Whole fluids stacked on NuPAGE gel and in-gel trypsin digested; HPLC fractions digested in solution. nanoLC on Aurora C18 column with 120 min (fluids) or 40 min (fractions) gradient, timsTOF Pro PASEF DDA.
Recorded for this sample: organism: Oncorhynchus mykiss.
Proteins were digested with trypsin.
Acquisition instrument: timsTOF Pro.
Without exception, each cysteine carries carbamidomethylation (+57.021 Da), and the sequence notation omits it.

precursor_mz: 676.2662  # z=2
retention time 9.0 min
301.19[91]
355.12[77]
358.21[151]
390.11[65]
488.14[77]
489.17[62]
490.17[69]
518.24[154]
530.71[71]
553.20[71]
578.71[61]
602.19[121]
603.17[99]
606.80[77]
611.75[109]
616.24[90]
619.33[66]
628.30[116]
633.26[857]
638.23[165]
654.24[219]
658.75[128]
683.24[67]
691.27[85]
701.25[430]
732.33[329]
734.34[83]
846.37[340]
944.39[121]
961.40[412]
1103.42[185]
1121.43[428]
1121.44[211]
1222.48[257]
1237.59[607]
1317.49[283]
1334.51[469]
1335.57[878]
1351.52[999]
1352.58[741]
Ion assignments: 301.19 [y3+], 358.21 [y4+], 518.24 [y5+], 633.26 [y6+], 732.33 [y7+], 846.37 [y8+], 961.40 [y9+], 1121.44 [y10+], 1222.48 [y11+], 611.75 [y11++], 616.24 [y6-NH3+], 944.39 [y9-NH3+], 1103.42 [y10-H2O+], 488.14 [b4-H2O+], 602.19 [b5-H2O+], 603.17 [b5-NH3+], 701.25 [b6-H2O+], 1351.52 [parent+], 390.11 [int. CDN], 489.17 [int. CDNV]
Best hit: ETCDNVDCGPGK [confident, 99%]
Modifications: only the fixed ones
Chemical formula: C51H82N16O23S2
Calculated monoisotopic mass: 1350.5180 Da
Error: -0.1 ppm
Share of listed intensity explained: 52%
Backbone bonds with an ion: 9 of 11
Measured neutral mass: 1350.518 Da
Order not shown by the fragments: P10-K12